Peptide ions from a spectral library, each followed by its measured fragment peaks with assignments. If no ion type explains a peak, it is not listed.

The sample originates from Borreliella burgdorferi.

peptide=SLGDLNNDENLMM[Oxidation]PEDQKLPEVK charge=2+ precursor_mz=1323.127
<173.129, 0.057> a2,
<201.124, 0.068> b2,
<227.103, 0.122> int. PE,
<246.182, 0.204> y2,
<326.172, 0.122> int. PEV,
<355.162, 0.052> b4-H2O,
<373.173, 0.104> b4,
<470.190, 0.043> int. PEDQ,
<472.278, 1.000> y4,
<585.362, 0.217> y5,
<598.285, 0.147> int. PEDQK,
<711.369, 0.176> int. PEDQKL,
<713.457, 0.064> y6,
<824.493, 0.079> y7-NH3,
<829.370, 0.059> b8,
<841.516, 0.206> y7,
<941.391, 0.050> b9-NH3,
<956.543, 0.080> y8,
<1055.433, 0.058> b10-NH3,
<1072.461, 0.043> b10,
<1073.456, 0.050> b10 13C,
<1164.629, 0.046> y10-H2O,
<1167.530, 0.051> b11-H2O,
<1168.517, 0.122> b11-NH3,
<1182.638, 0.625> y10,
<1183.641, 0.644> y10 13C,
<1185.540, 0.122> b11,
<1265.673, 0.129> y11-CH4SO,
<1266.677, 0.163> y11-CH4SO 13C,
<1299.560, 0.065> b12-NH3,
<1314.619, 0.055> prec-NH3²⁺,
<1315.117, 0.130> prec-NH3²⁺ 13C,
<1316.583, 0.051> b12,
<1329.672, 0.144> y11,
<1330.676, 0.163> y11 13C,
<1396.714, 0.103> y12-CH4SO,
<1397.716, 0.136> y12-CH4SO 13C,
<1446.596, 0.045> b13-NH3,
<1447.588, 0.048> b13-NH3 13C,
<1460.712, 0.099> y12,
<1461.714, 0.167> y12 13C,
<1509.797, 0.039> y13-CH4SO,
<1510.802, 0.054> y13-CH4SO 13C
P(correct): 99%

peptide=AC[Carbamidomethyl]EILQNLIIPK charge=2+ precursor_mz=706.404
<102.055, 0.084> imm. E,
<129.102, 0.285> y1-H2O,
<130.086, 0.067> y1-NH3,
<147.113, 0.201> y1,
<204.081, 0.169> a2,
<226.155, 0.128> y2-H2O,
<232.076, 0.452> b2,
<244.166, 1.000> y2,
<341.219, 0.137> int. NLI,
<356.194, 0.211> int. LQN,
<357.251, 0.244> y3,
<361.119, 0.517> b3,
<403.165, 0.092> int. C[Carbamidomethyl]EI,
<446.208, 0.067> a4,
<469.278, 0.276> int. ILQN,
<474.203, 0.171> b4,
<697.462, 0.098> y6,
<825.518, 0.127> y7,
<938.605, 0.229> y8,
<942.472, 0.089> b8,
<1051.689, 0.100> y9,
<1180.733, 0.102> y10
P(correct): 99%